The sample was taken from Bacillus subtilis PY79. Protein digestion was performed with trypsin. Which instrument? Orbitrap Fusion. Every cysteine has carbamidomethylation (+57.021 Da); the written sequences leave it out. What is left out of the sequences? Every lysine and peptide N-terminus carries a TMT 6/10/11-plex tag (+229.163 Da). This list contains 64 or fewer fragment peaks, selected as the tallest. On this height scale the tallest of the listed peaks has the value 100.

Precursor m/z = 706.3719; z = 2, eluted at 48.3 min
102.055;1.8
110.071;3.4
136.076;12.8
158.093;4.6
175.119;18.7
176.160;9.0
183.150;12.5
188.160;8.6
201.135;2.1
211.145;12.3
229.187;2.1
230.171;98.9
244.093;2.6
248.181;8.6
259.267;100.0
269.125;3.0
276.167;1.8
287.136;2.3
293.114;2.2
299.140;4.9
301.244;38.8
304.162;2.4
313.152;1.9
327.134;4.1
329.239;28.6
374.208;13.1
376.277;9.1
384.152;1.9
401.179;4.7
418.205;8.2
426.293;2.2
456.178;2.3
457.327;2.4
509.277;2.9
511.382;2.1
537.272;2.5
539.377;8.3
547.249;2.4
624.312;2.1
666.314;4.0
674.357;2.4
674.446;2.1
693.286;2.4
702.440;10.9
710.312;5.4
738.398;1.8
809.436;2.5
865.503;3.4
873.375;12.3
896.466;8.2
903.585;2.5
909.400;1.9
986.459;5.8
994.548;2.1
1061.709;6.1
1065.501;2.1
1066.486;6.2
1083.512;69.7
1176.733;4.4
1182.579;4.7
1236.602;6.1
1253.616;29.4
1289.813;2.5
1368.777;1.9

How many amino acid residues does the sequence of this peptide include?
Number of residues: 9.

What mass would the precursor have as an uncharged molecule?
Neutral mass: 1410.729 Da; formula: (m/z − 1.00728) × 2.

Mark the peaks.
tag ion: 230.171
y8+: 1083.512
a1+: 301.244
b1+: 329.239
y1+: 175.119
int(PIY): 374.208
Y immonium: 136.076
y6+: 873.375
b4+: 702.440
b3+: 539.377
y3+: 418.205
y8-NH3+: 1066.486
y7+: 986.459
y5+: 710.312
y3-NH3+: 401.179
y1-NH3+: 158.093
int(PIYYE): 666.314
b5+: 865.503
int(PIYY): 537.272
y4+: 547.249
y5-NH3+: 693.286
y2+: 304.162
y2-NH3+: 287.136
int(YYE): 456.178
b2+: 426.293
y8-H2O+: 1065.501
b6+: 994.548
a3+: 511.382
a4+: 674.446
E immonium: 102.055

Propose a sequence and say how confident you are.
VPIYYENER
Confidence: 99%
Alternative assignments: none in contention